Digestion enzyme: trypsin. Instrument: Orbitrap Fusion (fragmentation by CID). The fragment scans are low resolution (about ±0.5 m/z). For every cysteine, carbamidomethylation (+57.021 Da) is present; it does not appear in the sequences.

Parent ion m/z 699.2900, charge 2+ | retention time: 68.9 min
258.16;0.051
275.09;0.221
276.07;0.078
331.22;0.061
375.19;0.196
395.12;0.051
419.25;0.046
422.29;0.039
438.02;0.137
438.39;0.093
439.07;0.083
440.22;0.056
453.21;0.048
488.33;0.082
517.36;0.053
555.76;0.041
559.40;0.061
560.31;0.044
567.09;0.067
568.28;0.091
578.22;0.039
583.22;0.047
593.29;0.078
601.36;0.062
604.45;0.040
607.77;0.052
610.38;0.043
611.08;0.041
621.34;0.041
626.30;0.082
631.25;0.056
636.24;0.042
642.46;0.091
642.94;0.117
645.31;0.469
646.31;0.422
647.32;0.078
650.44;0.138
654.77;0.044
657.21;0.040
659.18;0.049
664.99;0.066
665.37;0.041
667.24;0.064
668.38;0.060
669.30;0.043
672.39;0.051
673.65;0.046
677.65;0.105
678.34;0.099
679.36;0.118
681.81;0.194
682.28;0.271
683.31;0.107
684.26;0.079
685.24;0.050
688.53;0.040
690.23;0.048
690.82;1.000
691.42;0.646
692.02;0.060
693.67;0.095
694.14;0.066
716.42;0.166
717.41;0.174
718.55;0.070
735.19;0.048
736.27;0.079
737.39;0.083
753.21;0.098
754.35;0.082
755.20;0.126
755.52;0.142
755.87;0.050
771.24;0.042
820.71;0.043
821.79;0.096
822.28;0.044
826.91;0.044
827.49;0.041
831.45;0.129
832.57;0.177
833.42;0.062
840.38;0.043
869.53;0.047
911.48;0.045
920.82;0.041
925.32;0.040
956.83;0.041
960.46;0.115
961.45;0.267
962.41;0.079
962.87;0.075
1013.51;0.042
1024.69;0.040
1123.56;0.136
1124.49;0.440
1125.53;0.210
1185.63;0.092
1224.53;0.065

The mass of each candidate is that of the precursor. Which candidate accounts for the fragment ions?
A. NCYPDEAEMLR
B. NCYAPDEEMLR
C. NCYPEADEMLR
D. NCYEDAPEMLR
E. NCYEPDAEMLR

Best fit: D
Matches among the b and y ions: 7 for A, 7 for B, 7 for C, 12 for D and 8 for E.

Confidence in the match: secure
Assignments: 258.16: b2-NH3, 275.09: b2, 419.25: y3, 438.02: b3, 642.46: y10(2+), 645.31: y5, 682.28: b5, 683.31: b5+i, 716.42: y6, 735.19: b6-H2O, 736.27: b6-NH3, 753.21: b6, 822.28: a7, 831.45: y7, 960.46: y8, 961.45: b8-H2O, 1123.56: y9